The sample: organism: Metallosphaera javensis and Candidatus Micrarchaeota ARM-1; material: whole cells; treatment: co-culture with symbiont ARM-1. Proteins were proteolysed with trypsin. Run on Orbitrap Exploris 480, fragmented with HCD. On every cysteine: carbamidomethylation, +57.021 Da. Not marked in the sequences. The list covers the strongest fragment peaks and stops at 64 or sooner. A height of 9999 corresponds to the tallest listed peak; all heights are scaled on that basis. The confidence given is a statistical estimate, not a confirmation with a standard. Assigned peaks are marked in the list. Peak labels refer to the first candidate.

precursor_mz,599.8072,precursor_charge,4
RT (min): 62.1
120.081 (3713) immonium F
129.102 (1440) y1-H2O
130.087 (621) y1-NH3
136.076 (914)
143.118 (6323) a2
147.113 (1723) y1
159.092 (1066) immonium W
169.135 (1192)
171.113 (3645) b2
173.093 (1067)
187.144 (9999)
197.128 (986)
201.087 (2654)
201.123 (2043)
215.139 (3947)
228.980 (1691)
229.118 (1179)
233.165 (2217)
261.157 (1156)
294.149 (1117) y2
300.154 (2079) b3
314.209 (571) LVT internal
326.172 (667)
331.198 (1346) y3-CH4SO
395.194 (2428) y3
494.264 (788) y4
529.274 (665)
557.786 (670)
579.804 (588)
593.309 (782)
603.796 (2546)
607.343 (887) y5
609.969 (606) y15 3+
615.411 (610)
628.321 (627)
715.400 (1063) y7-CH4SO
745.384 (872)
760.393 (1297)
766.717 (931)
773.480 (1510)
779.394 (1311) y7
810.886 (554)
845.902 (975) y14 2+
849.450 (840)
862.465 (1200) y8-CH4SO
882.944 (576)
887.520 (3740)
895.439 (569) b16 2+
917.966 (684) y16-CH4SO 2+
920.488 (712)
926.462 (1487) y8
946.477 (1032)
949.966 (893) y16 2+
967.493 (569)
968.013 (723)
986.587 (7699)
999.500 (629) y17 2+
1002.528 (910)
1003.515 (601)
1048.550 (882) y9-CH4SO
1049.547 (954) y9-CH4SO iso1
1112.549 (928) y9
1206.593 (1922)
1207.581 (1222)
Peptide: VAEVVAHELAHQWFGN[Deamidated]LVTM[Oxidation]K (prob. 98%)
Calculated mass: 2395.1995 Da
Mass error: +0.1 ppm
Share of listed intensity explained: 39%
Bond coverage: 14 of 20
Observed mass: 2395.200 Da
Order taken from the database: V1-A2, E8-Q12, G15-N16